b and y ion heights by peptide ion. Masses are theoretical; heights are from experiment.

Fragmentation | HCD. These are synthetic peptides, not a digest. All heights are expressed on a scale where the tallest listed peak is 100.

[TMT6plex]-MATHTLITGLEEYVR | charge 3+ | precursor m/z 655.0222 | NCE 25
175.119 8 y1
335.681 24 b4^2+
386.205 100 b5^2+
437.251 8 y3
442.747 84 b6^2+
499.289 48 b7^2+
533.295 12 b3
549.813 20 b8^2+
566.293 8 y4
578.323 12 b9^2+
634.865 4 b10^2+
670.354 12 b4
695.336 20 y5
699.387 4 b11^2+
771.402 4 b5
808.420 12 y6
865.441 52 y7
966.489 96 y8
1079.573 52 y9
1192.657 16 y10
1293.705 4 y11

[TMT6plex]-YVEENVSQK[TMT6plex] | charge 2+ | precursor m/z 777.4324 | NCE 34
376.276 61 y1
393.234 100 b1
492.302 55 b2
504.334 30 y2
591.366 80 y3
621.345 49 b3
690.435 23 y4
750.387 38 b4
804.478 36 y5
864.430 48 b5
933.520 27 y6
963.498 32 b6
1050.531 12 b7
1062.563 32 y7
1161.631 35 y8
1178.589 8 b8

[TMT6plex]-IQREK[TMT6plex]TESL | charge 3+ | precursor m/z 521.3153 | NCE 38
132.102 80 y1
219.134 93 y2
314.211 40 b3^2+
343.254 100 b1
378.732 27 b4^2+
471.313 73 b2
546.317 20 y7^2+
610.346 80 y8^2+
756.457 20 b4
806.482 33 y5
935.525 27 y6

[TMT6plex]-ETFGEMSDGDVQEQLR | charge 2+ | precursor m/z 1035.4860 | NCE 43
175.119 78 y1
288.203 16 y2
359.213 100 b1
416.262 35 y3
460.260 51 b2
545.304 9 y4
607.329 25 b3
639.293 2 y11^2+
664.350 27 b4
673.363 9 y5
772.431 77 y6
793.393 56 b5
887.458 3 y7
924.433 14 b6
944.480 46 y8
1011.465 4 b7
1059.506 3 y9
1126.492 9 b8
1146.539 5 y10
1183.514 3 b9
1277.579 4 y11
1298.541 18 b10
1397.609 1 b11
1463.643 2 y13

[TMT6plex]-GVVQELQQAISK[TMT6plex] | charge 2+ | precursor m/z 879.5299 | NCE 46
287.192 76 b1
376.276 26 y1
386.260 100 b2
463.308 44 y2
485.328 60 b3
576.392 14 y3
613.387 52 b4
647.429 13 y4
742.430 62 b5
775.488 5 y5
855.514 17 b6
903.546 2 y6
983.572 12 b7
1016.630 1 y7
1111.631 6 b8
1182.668 2 b9